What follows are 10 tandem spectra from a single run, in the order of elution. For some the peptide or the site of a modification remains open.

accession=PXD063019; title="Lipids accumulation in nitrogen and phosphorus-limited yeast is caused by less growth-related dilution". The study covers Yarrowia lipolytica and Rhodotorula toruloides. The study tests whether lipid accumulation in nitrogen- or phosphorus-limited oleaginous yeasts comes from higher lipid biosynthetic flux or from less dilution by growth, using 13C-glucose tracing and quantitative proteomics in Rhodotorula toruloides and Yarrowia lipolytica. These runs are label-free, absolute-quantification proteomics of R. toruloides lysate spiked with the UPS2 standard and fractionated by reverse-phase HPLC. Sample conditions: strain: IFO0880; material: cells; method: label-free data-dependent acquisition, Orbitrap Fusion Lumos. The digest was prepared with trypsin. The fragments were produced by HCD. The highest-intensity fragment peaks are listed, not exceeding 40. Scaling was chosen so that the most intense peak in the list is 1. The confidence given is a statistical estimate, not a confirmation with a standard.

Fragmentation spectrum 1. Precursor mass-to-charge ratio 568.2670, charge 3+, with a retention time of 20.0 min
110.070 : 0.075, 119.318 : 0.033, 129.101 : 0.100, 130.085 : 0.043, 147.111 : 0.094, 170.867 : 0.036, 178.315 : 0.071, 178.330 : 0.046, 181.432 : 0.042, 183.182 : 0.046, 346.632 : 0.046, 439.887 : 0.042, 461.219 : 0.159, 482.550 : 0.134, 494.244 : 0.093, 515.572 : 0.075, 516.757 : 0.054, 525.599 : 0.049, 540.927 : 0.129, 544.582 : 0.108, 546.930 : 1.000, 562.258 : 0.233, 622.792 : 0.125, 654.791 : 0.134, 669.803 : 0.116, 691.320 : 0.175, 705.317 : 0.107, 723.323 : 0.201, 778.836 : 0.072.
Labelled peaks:
147.11 y1
516.76 y9^2
654.79 y11^2
723.32 y12^2
482.55 y12^3
515.57 y13^3
544.58 y14^3
669.80 b12^2
705.32 b13^2
778.84 b14^2
129.10 y1-H2O
130.09 y1-NH3
622.79 y11-CH4SO^2
691.32 y12-CH4SO^2
546.93 prec-CH4SO^3
562.26 prec-H2O^3
110.07 immonium H
First choice: ASVHM[+15.9949]ELGRPEDAM[+15.9949]K
Posterior probability: 90%
Other contenders: none close
Modified residues: oxidation on M5 and oxidation on M14 | Share of listed intensity explained: 78%

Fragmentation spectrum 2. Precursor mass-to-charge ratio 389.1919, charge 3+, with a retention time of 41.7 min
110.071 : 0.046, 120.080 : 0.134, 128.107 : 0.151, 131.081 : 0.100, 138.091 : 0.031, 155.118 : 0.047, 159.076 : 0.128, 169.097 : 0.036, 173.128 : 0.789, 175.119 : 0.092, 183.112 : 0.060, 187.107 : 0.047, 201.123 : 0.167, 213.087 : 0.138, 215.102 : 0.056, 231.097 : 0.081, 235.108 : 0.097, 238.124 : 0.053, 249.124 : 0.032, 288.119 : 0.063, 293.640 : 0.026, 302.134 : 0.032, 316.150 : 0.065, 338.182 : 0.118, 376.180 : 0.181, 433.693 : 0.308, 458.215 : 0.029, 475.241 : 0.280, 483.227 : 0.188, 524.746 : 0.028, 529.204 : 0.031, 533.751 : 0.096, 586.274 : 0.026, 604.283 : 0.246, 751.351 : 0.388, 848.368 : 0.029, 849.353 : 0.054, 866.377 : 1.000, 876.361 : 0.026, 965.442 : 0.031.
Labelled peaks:
175.12 y1
338.18 y2
475.24 y3
238.12 y3^2
604.28 y4
751.35 y5
376.18 y5^2
866.38 y6
433.69 y6^2
965.44 y7
483.23 y7^2
533.75 y8^2
201.12 b2
458.22 y3-NH3
586.27 y4-H2O
293.64 y4-H2O^2
848.37 y6-H2O
849.35 y6-NH3
524.75 y8-H2O^2
183.11 b2-H2O
173.13 a2
187.11 int VD-CO
215.10 int VD
316.15 int TVD
529.20 int DFEH
110.07 immonium H
120.08 immonium F
First choice: VTVDFEHYR
Posterior probability: 99%
Other contenders: none close
Modified residues: none | Share of listed intensity explained: 83%

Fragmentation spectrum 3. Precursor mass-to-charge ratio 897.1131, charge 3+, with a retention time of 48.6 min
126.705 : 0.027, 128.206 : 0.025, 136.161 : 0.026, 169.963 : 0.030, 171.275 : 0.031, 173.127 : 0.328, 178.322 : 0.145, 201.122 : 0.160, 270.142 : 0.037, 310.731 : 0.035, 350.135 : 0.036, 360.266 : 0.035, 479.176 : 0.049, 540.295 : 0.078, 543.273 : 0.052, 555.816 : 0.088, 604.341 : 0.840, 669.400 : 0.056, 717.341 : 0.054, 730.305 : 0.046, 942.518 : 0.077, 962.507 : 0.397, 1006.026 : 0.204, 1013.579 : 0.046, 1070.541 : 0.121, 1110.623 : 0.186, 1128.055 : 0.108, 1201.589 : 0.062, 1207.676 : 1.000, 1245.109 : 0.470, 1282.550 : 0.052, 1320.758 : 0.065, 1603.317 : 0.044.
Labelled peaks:
669.40 y6
1013.58 y10
1110.62 y11
555.82 y11^2
1207.68 y12
604.34 y12^2
1320.76 y13
962.51 y20^2
1006.03 y21^2
1070.54 y22^2
1128.06 y23^2
1201.59 y24^2
1245.11 y25^2
201.12 b2
270.14 b3-H2O
173.13 a2
350.14 int SFD
479.18 int SFDE
First choice: TVSFDESPSSSSSALPPATTAPRPTAK
Posterior probability: 90%
Other contenders: none close
Modified residues: none | Share of listed intensity explained: 85% | From protein: Thioredoxin-like fold domain-containing protein (FGENESH: predicted gene_1.324, A0A0K3C6I0) | Residues: 22-48

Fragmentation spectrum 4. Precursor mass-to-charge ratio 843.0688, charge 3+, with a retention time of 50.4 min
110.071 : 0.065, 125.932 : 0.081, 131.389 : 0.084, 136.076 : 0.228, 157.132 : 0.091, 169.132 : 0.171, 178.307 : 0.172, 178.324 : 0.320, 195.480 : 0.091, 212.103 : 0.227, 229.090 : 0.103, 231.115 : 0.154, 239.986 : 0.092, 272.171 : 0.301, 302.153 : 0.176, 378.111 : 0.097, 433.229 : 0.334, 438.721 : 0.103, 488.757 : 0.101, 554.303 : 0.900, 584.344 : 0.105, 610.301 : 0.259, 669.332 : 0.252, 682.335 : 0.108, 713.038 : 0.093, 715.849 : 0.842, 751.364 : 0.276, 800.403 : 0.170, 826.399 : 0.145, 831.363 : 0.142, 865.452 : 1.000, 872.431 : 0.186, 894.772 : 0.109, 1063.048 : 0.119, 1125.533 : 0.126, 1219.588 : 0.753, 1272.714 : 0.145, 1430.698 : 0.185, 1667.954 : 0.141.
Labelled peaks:
272.17 y2
554.30 y5
669.33 y6
865.45 y8
433.23 y8^2
231.12 b2
302.15 b3
751.36 y7-NH3
682.34 b9-H2O
1125.53 b14-H2O
212.10 int NP
136.08 immonium Y
First choice: VMAVGGGGAGVEASYGGGGQPVDPANPR
Posterior probability: 60%
Other contenders: none close

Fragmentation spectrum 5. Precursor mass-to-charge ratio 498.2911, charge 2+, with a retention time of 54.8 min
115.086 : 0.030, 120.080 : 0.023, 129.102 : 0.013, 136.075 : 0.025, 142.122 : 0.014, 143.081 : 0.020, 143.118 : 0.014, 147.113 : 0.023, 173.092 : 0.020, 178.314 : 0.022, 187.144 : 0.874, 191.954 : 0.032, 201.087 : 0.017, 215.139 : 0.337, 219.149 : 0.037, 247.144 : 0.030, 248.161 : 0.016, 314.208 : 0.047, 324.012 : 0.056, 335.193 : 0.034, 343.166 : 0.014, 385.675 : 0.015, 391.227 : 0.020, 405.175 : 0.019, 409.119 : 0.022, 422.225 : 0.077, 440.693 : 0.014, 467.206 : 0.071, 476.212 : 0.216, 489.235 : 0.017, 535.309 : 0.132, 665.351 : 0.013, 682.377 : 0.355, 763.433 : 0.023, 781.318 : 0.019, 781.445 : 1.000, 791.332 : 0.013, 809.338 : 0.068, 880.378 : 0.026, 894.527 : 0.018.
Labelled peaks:
147.11 y1
248.16 y2
335.19 y3
422.23 y4
535.31 y5
682.38 y6
781.45 y7
391.23 y7^2
894.53 y8
215.14 b2
314.21 b3
129.10 y1-H2O
665.35 y6-NH3
763.43 y7-H2O
187.14 a2
219.15 int VF-CO
247.14 int VF
120.08 immonium F
First choice: TIVFLSSTK
Posterior probability: 99%
Other contenders: none close
Modified residues: none | Share of listed intensity explained: 80%

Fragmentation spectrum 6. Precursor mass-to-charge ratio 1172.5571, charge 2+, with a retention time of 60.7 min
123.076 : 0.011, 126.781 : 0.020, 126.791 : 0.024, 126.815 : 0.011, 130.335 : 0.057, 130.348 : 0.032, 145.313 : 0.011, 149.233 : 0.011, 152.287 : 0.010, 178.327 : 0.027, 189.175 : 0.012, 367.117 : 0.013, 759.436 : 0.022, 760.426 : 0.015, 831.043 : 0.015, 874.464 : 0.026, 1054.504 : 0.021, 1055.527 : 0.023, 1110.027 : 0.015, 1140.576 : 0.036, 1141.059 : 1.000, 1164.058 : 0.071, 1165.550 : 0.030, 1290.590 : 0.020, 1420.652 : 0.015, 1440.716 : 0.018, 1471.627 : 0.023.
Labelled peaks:
759.44 y7
874.46 y8
1290.59 y12
1054.50 b8
1164.06 prec-NH3^2
First choice: YRVETLYEGPM[+15.9949]DDESAIAIR
Posterior probability: 60%
Other contenders: none close

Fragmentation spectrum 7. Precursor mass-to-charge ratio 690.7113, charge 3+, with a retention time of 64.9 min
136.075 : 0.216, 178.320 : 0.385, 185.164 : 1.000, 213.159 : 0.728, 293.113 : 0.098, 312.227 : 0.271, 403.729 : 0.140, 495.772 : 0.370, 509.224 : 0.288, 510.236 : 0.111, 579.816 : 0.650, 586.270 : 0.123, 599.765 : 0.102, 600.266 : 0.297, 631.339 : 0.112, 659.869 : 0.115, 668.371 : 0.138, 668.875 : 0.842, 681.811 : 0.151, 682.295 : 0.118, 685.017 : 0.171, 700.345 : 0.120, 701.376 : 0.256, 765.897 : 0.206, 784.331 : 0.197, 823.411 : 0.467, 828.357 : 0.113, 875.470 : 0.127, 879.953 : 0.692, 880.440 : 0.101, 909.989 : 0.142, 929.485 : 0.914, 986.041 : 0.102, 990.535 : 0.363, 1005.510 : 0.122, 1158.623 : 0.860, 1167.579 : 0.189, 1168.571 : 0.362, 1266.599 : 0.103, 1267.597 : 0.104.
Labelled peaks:
403.73 y7^2
990.54 y9
495.77 y9^2
1158.62 y11
579.82 y11^2
701.38 y14^2
765.90 y15^2
823.41 y16^2
879.95 y17^2
929.49 y18^2
213.16 b2
312.23 b3
875.47 y8-H2O
185.16 a2
First choice: VIVIDESGVPAPSPFSATRK
Posterior probability: 90%
Other contenders: none close
Modified residues: none | Share of listed intensity explained: 59%

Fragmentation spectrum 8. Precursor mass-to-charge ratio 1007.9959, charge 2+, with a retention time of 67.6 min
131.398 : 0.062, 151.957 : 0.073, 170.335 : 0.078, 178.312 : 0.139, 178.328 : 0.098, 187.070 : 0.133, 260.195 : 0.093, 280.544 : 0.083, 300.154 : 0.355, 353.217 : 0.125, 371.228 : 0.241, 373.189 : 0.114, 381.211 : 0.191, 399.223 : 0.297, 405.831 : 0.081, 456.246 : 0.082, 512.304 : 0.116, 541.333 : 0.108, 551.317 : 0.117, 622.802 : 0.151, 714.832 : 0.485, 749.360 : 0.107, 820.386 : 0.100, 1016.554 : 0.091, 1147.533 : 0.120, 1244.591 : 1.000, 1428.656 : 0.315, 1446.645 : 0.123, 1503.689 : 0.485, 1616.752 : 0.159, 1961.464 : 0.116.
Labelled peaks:
260.20 y2
749.36 y6
820.39 y7
1147.53 y10
1244.59 y11
622.80 y11^2
1446.65 y12
1503.69 y13
1616.75 y14
187.07 b2
300.15 b3
399.22 b4
512.30 b5
371.23 y3-H2O
1428.66 y12-H2O
714.83 y12-H2O^2
381.21 b4-H2O
551.32 b6-H2O
First choice: EGLVIGW[+15.9949]PAQQANMDELK
Posterior probability: 99%
Other contenders: none close
Modified residues: oxidation on W7 | Share of listed intensity explained: 79%

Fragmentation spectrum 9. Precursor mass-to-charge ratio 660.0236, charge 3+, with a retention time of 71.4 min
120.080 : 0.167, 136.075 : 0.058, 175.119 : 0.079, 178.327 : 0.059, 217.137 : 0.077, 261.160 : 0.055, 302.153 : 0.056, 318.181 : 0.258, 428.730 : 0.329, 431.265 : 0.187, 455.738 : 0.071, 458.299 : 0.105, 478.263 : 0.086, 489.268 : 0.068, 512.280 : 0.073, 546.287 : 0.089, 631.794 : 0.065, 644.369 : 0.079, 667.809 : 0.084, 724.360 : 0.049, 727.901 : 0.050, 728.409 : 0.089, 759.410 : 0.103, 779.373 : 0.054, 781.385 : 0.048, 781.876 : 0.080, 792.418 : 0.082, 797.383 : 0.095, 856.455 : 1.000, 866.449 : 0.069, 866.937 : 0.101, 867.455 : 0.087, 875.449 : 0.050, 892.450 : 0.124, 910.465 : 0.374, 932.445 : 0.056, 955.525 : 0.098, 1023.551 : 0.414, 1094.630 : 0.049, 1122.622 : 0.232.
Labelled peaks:
175.12 y1
644.37 y5
759.41 y6
856.46 y7
428.73 y7^2
955.53 y8
478.26 y8^2
797.38 b7
910.47 b8
455.74 b8^2
1023.55 b9
512.28 b9^2
1122.62 b10
779.37 b7-H2O
892.45 b8-H2O
1094.63 a10
First choice: EEIRPGDIIVPDQIIDR
Posterior probability: 90%
Other contenders: none close
Modified residues: none | Share of listed intensity explained: 61%

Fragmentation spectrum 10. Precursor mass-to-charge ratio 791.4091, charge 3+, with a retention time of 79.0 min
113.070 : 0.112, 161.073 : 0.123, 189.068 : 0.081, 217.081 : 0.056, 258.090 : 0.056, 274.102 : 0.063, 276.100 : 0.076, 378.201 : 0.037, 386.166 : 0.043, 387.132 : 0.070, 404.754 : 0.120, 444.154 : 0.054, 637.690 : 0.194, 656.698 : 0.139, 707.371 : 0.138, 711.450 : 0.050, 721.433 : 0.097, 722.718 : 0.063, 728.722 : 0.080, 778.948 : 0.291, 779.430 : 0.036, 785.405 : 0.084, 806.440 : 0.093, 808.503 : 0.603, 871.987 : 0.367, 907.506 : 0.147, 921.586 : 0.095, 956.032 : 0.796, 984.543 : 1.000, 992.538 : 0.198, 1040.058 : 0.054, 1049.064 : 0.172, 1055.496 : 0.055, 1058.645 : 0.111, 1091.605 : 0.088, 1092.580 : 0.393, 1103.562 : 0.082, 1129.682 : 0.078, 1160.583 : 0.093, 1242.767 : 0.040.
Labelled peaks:
711.45 y6
808.50 y7
404.75 y7^2
921.59 y8
1058.65 y9
1129.68 y10
1242.77 y11
721.43 y13^2
778.95 y14^2
871.99 y15^2
907.51 y16^2
956.03 y17^2
984.54 y18^2
1049.06 y19^2
1092.58 y20^2
728.72 y20^3
189.07 b2
276.10 b3
1040.06 y19-H2O^2
258.09 b3-H2O
387.13 b4-H2O
444.15 b5-H2O
161.07 a2
785.41 prec-H2O^3
217.08 int SE
274.10 int SEG
First choice: GMSEGPAWDAQLAHLPPVIVQR
Posterior probability: 99%
Other contenders: none close
Modified residues: none | Share of listed intensity explained: 79%
Probable co-eluting peptide: LYTLVSVVPTTNFK, charge 2, m/z 791.45; its peaks: b3 378.20, y6 707.37, y7 806.44, y9 992.54, y10 1091.61